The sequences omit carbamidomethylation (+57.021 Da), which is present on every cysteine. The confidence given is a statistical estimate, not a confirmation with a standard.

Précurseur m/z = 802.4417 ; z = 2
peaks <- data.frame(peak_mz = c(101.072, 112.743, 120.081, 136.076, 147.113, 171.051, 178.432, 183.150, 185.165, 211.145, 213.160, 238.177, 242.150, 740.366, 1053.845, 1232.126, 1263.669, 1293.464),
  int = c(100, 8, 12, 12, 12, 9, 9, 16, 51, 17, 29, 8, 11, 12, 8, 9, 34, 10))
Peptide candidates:
1. VLQPIVDVGLEYMK [90%]
PTMs: none; Error: -0.2 ppm; Protein match: UvrABC system protein A (uvrA2, Q0K0W6); Location: 843-856; Protein's organism: Cupriavidus necator; Observed mass: 1602.869 Da
Marked peaks:
101.07: Q immonium
136.08: Y immonium
147.11: y1
183.15: internal-PI-CO
185.17: a2
211.15: internal-PI
213.16: b2
242.15: internal-LQ
740.37: y6
1263.67: y11

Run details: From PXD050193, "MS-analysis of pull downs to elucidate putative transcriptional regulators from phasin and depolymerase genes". Taxonomy: Cupriavidus necator H16. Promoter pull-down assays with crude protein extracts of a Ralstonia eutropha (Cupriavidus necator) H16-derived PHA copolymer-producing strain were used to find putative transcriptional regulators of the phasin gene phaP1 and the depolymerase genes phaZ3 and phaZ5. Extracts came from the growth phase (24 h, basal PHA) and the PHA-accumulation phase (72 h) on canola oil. Sample details: strain: Re2058/pCB113 (derived from H16); material: promoter pull-down eluate from crude protein extract; medium: mineral salts medium with canola oil and urea; treatment: promoter DNA pull-down. Protease for the digest: trypsin. Source instrument: Q Exactive HF. Charge deconvolution was applied to those fragments whose charge was readable.